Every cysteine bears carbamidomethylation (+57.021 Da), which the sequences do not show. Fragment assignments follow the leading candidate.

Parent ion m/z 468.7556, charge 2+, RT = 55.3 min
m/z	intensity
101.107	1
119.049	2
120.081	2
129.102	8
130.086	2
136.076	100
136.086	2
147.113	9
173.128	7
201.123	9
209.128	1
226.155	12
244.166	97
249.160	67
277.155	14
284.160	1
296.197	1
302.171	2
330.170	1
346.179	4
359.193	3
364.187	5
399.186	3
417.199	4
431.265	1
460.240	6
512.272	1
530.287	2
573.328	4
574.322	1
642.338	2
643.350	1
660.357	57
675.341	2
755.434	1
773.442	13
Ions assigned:
- 147.113: y1+ +K
- 244.166: y2+ +P
- 359.193: y3+ +D
- 460.240: y4+ +T
- 573.328: y5+ +L
- 660.357: y6+ +S
- 773.442: y7+ +L
- 277.155: b2+ +YL
- 364.187: b3+ +S
- 129.102: y1-H2O+
- 130.086: y1-NH3+
- 226.155: y2-H2O+
- 755.434: y7-H2O+
- 346.179: b3-H2O+
- 675.341: b6-H2O+
- 249.160: a2+
- 173.128: int(LS-CO)
- 201.123: int(LS)
- 284.160: int(SLT-H2O)
- 302.171: int(SLT)
- 417.199: int(SLTD)
- 101.107: K immonium
- 136.076: Y immonium
Interpretation: YLSLTDPK, very strong, 99%
PTMs: none; Chemical formula: C43H69N9O14; Calculated mass: 935.4964 Da; Mass error: +0.3 ppm; Share of listed intensity explained: 96%; Bonds covered: 7 of 7; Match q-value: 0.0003; Neutral mass: 935.497 Da; Order not shown by the fragments: none

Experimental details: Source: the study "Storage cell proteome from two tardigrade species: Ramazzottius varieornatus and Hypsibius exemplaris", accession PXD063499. The study covers Ramazzottius varieornatus and Hypsibius exemplaris. Conditions of this sample: material: storage cells; treatment: starved 48 h. The protease used was trypsin. The instrument in this experiment was Orbitrap Exploris 480; ions were fragmented by HCD.